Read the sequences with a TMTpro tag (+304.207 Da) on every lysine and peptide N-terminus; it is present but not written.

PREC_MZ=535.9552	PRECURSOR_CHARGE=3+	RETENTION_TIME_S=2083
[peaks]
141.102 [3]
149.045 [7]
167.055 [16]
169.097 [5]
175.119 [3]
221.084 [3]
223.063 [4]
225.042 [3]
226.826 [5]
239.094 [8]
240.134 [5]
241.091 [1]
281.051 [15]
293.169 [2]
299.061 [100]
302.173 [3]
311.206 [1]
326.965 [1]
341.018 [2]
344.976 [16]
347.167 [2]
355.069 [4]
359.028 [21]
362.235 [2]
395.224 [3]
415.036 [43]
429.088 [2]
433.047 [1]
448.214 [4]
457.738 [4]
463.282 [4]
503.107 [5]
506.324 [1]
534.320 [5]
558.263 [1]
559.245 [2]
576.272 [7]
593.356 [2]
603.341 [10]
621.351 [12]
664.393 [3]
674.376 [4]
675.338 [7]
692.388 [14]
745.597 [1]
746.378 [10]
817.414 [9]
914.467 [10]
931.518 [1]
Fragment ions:
- y1, 175.119
- y3, 347.167
- y4, 448.214
- y5, 576.272
- y6, 675.338
- y7, 746.378
- y8, 817.414
- y9, 914.467
- y9++, 457.738
- b1, 362.235
- b2, 463.282
- b3, 534.320
- b4, 621.351
- b5, 692.388
- b8, 931.518
- y5-H2O, 558.263
- y5-NH3, 559.245
- b4-H2O, 603.341
- b5-H2O, 674.376
- a3, 506.324
- a4, 593.356
- a5, 664.393
- int. APA, 240.134
Shortlist: {"GTASAPAAVQTGDR": 0.99}
Modifications: only the fixed ones | Theoretical neutral mass: 1604.8443 Da | Precursor error: -0.3 ppm | Intensity explained: 31% | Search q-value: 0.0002 | Protein's organism: Bdellovibrio bacteriovorus

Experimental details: Organism: Bdellovibrio bacteriovorus HD100. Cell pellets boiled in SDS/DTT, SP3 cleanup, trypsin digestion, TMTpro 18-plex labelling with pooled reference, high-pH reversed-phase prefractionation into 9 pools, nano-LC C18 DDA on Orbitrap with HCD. The sample: strain: HD100 and K-12 MG1655; material: cell pellet; genotype: wild type; medium: Ca/HEPES buffer. Protein cleavage by trypsin. Acquisition was done on Orbitrap Fusion Lumos.